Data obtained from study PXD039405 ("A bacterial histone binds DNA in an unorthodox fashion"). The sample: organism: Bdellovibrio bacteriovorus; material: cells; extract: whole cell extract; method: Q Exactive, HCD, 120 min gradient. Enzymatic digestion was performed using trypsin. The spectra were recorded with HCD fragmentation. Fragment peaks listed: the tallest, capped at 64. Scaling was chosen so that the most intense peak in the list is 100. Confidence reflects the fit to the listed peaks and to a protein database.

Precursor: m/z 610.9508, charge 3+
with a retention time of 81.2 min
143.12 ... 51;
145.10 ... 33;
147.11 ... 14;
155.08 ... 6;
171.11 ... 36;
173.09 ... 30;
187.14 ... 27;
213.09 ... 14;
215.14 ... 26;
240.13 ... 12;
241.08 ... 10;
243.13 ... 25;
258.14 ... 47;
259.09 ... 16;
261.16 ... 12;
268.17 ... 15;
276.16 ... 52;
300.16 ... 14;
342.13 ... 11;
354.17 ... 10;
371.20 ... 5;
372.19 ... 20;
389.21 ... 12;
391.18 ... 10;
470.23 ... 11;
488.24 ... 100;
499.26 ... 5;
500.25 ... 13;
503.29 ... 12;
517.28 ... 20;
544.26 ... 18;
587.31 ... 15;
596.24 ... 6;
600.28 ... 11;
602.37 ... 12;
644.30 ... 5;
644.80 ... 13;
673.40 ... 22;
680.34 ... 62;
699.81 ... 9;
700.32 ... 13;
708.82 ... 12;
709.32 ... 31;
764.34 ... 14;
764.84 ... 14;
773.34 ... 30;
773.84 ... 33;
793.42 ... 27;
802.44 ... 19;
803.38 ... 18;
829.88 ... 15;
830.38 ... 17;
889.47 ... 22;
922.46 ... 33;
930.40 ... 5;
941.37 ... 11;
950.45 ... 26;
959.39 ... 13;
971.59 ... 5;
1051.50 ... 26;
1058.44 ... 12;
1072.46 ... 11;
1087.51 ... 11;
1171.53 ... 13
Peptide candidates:
1. ATLEEAEHFSEVPDEK | 99%
Mods: none
Molecular formula: C79H119N19O31
Theoretical neutral mass: 1829.8319 Da
Error: -0.7 ppm
Share of listed intensity explained: 55%
Cleavages seen: 12 of 15
Protein match: Ribonuclease R (vacB, Q6MQN7)
Residues: 164-179
Order not shown by the fragments: A1-T2, A6-E7, S10-E11
Annotated peaks:
* 147.11 = y1
* 276.16 = y2
* 391.18 = y3
* 488.24 = y4
* 587.31 = y5
* 803.38 = y7
* 950.45 = y8
* 1087.51 = y9
* 644.30 = y11^2
* 708.82 = y12^2
* 773.34 = y13^2
* 829.88 = y14^2
* 173.09 = b2
* 544.26 = b5
* 258.14 = y2-H2O
* 470.23 = y4-H2O
* 699.81 = y12-H2O^2
* 764.34 = y13-H2O^2
* 155.08 = b2-H2O
* 268.17 = b3-H2O
* 145.10 = a2
* 187.14 = internal TL-CO
* 213.09 = internal PD
* 215.14 = internal TL
* 241.08 = internal EE-H2O
* 243.13 = internal LE
* 259.09 = internal EE
* 342.13 = internal PDE
* 700.32 = y12-H2O^2 13C
* 764.84 = y13-H2O^2 13C
* 773.84 = y13^2 13C
* 830.38 = y14^2 13C
Probably co-isolated: GLEELYQQNK, charge 2, m/z 611.31; its peaks: b2 171.11, y2 261.16, b3 300.16, y3 389.21, y5 680.34, y6 793.42, y7 922.46, y8 1051.50